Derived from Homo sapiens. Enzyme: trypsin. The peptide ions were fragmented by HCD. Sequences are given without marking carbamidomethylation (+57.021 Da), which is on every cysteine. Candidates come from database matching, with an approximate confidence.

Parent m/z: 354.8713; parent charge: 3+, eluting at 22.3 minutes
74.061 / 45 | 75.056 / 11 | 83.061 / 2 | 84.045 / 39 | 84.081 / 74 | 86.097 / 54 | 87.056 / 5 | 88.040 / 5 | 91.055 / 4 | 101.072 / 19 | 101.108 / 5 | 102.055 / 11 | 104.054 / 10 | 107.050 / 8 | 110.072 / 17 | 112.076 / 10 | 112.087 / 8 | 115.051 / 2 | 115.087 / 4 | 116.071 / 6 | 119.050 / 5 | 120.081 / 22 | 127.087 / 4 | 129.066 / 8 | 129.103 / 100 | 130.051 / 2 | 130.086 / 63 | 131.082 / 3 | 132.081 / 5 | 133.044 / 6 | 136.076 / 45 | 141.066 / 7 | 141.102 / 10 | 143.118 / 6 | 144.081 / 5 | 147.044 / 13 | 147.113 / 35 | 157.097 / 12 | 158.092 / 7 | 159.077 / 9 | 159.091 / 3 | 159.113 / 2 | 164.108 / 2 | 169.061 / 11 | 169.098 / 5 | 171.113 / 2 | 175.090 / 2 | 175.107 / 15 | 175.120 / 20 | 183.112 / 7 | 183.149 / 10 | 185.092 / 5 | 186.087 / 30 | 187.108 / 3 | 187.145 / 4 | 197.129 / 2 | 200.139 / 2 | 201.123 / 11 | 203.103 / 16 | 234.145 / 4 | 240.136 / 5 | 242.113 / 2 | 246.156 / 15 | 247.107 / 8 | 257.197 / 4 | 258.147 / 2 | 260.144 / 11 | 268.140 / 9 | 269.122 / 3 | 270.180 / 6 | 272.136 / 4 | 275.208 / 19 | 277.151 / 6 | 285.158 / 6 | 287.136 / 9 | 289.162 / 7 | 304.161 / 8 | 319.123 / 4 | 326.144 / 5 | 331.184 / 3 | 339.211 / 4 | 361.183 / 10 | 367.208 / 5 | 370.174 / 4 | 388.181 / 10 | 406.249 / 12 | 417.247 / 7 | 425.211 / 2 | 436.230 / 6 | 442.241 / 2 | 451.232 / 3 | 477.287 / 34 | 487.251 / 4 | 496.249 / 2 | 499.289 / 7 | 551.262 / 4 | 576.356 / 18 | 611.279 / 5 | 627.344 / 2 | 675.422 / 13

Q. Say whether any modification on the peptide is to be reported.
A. No.

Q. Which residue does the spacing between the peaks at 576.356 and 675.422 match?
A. Gap of 99.066 observed, consistent with residue mass 99.068 for valine (V).

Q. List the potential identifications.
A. TTGQVVAMKK
Match confidence: 99%
Also possible: -

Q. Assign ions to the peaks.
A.
y1	147.11
y1^2	74.06
y2	275.21
y3	406.25
y4	477.29
y5	576.36
y6	675.42
b2	203.10
b4	388.18
b5	487.25
y1-18	129.10
y1-17	130.09
y2-18	257.20
b2-18	185.09
b3-18	242.11
b4-18	370.17
a2	175.11
int(VVA)	270.18
int(GQV)	285.16
int(TGQ)	287.14
immonium Q-17	84.05
immonium K-17	84.08
immonium Q	101.07
immonium K	101.11
immonium M	104.05

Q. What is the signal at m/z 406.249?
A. At m/z 406.249 the ion is y3, which denotes the last 3 residues (MKK), charge 1+.

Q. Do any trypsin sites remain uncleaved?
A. 1: after K9.

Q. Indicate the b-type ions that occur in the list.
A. b2, b4 and b5.